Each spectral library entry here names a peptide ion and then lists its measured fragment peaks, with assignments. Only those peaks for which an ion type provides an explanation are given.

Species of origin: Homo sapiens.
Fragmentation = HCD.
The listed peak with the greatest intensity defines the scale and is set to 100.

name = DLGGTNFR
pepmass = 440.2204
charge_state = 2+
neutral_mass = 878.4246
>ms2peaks
[120.0816, 2.4] imm. F
[158.0926, 1.2] y1-NH3
[175.1193, 7.7] y1
[201.1238, 100.0] a2
[228.1348, 1.2] int(LGG)
[229.1187, 8.6] b2
[305.1618, 1.1] y2-NH3
[322.1884, 2.5] y2
[419.2052, 1.0] y3-NH3
[436.2310, 2.7] y3
[537.2771, 2.9] y4
[594.3018, 4.7] y5
[633.3107, 4.8] y6-H2O
[651.3220, 58.0] y6
Certainty: confident, 99%